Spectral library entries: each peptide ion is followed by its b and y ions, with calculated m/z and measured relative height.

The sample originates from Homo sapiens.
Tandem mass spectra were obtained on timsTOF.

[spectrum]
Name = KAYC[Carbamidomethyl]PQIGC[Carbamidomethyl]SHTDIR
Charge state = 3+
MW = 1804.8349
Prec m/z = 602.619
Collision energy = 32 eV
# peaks
* 288.203 | 94 y2
* 363.203 | 66 b3
* 504.278 | 62 y4
* 523.233 | 60 b4
* 620.286 | 19 b5
* 641.337 | 100 y5
* 642.312 | 90 y11^2+
* 722.327 | 92 y12^2+
* 728.369 | 42 y6
* 748.345 | 54 b6
* 759.827 | 44 b13^2+
* 918.450 | 62 b8
* 945.421 | 46 y8
* 1058.505 | 22 y9

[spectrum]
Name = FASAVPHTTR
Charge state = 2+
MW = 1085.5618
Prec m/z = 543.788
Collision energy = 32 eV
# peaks
* 219.113 | 63 b2
* 306.145 | 74 b3
* 611.326 | 100 y5
* 710.394 | 56 y6
* 781.432 | 22 y7
* 868.464 | 73 y8

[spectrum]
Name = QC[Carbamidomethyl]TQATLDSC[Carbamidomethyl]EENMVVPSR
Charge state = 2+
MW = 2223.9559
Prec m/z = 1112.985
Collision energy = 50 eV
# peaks
* 289.096 | 45 b2
* 359.204 | 100 y3
* 390.144 | 41 b3
* 458.272 | 28 y4
* 557.341 | 41 y5
* 589.240 | 99 b5
* 802.424 | 28 y7
* 803.372 | 32 b7
* 1307.572 | 32 y11
* 1535.683 | 32 y13
* 1668.630 | 59 b14

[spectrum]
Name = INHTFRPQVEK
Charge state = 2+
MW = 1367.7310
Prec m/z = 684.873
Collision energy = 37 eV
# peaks
* 276.155 | 73 y2
* 365.193 | 47 b3
* 600.335 | 48 y5
* 756.436 | 100 y6
* 903.505 | 43 y7
* 994.522 | 53 b8
* 1004.552 | 20 y8

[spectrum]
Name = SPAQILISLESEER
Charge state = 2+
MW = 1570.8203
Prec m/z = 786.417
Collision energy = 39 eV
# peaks
* 304.162 | 93 y2
* 384.188 | 54 b4
* 497.272 | 40 b5
* 610.356 | 15 b6
* 649.279 | 18 y5
* 723.440 | 38 b7
* 762.363 | 46 y6
* 810.472 | 34 b8
* 849.395 | 100 y7
* 962.479 | 30 y8
* 1075.563 | 32 y9
* 1188.647 | 28 y10

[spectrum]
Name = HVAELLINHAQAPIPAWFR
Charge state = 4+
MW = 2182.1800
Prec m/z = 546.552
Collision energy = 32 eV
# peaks
* 514.288 | 74 b9^2+
* 549.806 | 100 b10^2+
* 550.298 | 65 b5
* 579.304 | 63 y4
* 613.836 | 94 b11^2+
* 663.382 | 39 b6
* 676.357 | 62 y5
* 776.466 | 50 b7
* 890.509 | 55 b8

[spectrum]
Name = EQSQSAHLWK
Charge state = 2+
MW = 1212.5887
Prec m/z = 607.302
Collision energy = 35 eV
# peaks
* 446.276 | 41 y3
* 583.335 | 100 y4
* 654.372 | 46 y5
* 741.404 | 16 y6
* 768.327 | 39 b7
* 869.463 | 74 y7
* 881.411 | 24 b8
* 956.495 | 52 y8

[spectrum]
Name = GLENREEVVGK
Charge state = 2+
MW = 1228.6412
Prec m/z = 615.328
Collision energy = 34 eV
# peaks
* 303.203 | 35 y3
* 402.271 | 36 y4
* 531.314 | 100 y5
* 699.342 | 21 b6
* 816.457 | 22 y7
* 828.385 | 39 b7
* 927.453 | 17 b8
* 1026.521 | 40 b9
* 1083.543 | 19 b10

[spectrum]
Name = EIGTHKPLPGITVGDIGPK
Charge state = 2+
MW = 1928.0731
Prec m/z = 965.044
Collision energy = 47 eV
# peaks
* 414.271 | 80 y4
* 586.320 | 53 y6
* 666.357 | 68 b6
* 956.541 | 27 y10
* 1053.594 | 100 y11
* 1263.731 | 54 y13
* 1685.922 | 25 b17

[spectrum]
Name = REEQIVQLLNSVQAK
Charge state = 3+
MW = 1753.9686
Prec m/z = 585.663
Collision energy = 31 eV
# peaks
* 328.672 | 40 b5^2+
* 346.208 | 46 y3
* 378.206 | 29 b6^2+
* 415.194 | 30 b3
* 442.235 | 60 b7^2+
* 532.309 | 25 y5
* 543.252 | 92 b4
* 646.352 | 100 y6
* 656.336 | 68 b5
* 755.405 | 38 b6
* 759.436 | 78 y7
* 872.520 | 29 y8
* 883.463 | 32 b7
* 996.547 | 35 b8
* 1000.579 | 31 y9
* 1099.647 | 23 y10
* 1109.631 | 43 b9

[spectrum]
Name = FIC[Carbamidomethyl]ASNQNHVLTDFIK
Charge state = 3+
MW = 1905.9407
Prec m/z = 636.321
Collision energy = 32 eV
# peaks
* 421.190 | 20 b3
* 492.228 | 37 b4
* 623.340 | 31 y5
* 664.852 | 35 y11^2+
* 708.367 | 27 y12^2+
* 743.886 | 37 y13^2+
* 823.901 | 50 y14^2+
* 824.383 | 100 b14^2+
* 880.925 | 39 b15^2+
* 972.551 | 13 y8

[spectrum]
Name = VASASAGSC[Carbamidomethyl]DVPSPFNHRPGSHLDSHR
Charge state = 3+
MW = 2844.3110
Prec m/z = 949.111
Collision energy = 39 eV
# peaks
* 258.145 | 33 b3
* 399.210 | 100 y3
* 649.827 | 53 y11^2+
* 706.848 | 49 y12^2+
* 920.951 | 56 y16^2+
* 1005.431 | 17 b11
* 1027.999 | 33 y18^2+
* 1110.006 | 40 b22^2+
* 1180.041 | 44 y21^2+
* 1215.559 | 36 y22^2+
* 1259.075 | 46 y23^2+